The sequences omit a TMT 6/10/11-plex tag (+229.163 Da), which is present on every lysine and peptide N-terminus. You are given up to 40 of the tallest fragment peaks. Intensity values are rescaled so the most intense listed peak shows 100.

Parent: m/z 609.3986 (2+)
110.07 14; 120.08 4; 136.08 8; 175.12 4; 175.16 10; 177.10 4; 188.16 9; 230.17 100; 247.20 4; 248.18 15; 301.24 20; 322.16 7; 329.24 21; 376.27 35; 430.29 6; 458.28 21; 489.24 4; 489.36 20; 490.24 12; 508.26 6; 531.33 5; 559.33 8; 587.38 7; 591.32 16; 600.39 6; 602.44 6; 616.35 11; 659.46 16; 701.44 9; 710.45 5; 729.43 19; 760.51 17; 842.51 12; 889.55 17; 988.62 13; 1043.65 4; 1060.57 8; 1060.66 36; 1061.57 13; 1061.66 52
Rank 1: VETGILK - 0.99
Intensity explained: 58%
Backbone bonds with an ion: 6 of 6
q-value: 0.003
Protein match: Elongation factor 1-alpha (A0A2P1JI60)
Protein positions: 253-259
Order taken from the database: none
Interpreted peaks: tag ion 230.17, y1 376.27, b1 329.24, b2 458.28, y2 489.36, a1 301.24, b5 729.43, y6 889.55, y5 760.51, y4 659.46, b6 842.51, b4 616.35, a5 701.44, b3 559.33, prec-H2O++ 600.39, a2 430.29, y3 602.44, a3 531.33

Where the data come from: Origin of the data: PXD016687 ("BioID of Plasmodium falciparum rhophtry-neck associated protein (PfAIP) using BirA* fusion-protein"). The material is from Plasmodium falciparum. The proteins were cleaved with trypsin.